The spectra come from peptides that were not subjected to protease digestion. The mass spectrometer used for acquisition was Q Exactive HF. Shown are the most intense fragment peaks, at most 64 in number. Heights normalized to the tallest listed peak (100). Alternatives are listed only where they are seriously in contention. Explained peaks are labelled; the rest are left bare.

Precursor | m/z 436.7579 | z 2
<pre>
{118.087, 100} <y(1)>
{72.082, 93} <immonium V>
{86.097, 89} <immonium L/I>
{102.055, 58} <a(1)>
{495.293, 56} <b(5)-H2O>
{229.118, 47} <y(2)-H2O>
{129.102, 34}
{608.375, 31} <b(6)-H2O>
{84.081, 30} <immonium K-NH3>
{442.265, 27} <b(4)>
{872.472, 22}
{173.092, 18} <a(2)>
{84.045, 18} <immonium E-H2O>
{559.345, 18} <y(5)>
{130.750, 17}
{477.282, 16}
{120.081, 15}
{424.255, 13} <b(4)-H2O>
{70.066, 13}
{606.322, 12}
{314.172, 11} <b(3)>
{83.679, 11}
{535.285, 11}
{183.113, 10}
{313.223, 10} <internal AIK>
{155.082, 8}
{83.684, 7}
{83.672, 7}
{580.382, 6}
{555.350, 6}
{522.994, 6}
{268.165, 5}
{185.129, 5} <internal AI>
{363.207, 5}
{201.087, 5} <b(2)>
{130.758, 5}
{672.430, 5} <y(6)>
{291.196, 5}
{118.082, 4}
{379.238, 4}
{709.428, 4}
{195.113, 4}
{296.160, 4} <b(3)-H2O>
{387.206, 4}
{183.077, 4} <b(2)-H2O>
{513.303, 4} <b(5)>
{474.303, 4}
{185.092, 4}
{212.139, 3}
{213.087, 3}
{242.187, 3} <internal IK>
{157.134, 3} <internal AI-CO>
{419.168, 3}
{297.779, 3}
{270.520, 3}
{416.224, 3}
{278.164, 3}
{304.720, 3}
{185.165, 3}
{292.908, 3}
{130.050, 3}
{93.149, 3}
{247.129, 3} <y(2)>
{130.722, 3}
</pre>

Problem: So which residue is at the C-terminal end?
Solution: Valine, V.

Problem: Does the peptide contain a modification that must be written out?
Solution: No, none to report.

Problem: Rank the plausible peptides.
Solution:
1. EAIKALEV: 0.99